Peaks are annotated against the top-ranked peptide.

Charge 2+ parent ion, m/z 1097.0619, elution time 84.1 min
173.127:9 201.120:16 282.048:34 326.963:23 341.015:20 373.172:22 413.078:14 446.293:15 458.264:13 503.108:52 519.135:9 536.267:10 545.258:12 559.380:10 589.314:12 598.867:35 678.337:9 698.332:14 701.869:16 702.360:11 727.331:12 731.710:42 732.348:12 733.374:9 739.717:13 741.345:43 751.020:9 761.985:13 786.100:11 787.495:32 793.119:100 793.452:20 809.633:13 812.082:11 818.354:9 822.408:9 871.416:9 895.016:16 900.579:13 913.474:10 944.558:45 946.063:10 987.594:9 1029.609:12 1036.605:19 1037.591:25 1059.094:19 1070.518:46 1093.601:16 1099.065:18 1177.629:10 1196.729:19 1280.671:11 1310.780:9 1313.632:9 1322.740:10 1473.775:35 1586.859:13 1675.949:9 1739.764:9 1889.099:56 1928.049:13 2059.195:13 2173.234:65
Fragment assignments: 545.258 is y5; 1070.518 is y9; 1280.671 is y11 +PL; 733.374 is y13++ +AN; 913.474 is b9; 201.120 is y2-NH3
Candidate: DPAIFALANPLPEIWPDDAK
Chance of being right: 60%
Neutral mass: 2192.109 Da

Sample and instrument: The sample originates from Cuniculiplasma divulgatum. Experimental condition: strain: S5 (JCM 30642T); material: cells; medium: modified DSMZ medium 88. Proteins were subjected to digestion with trypsin.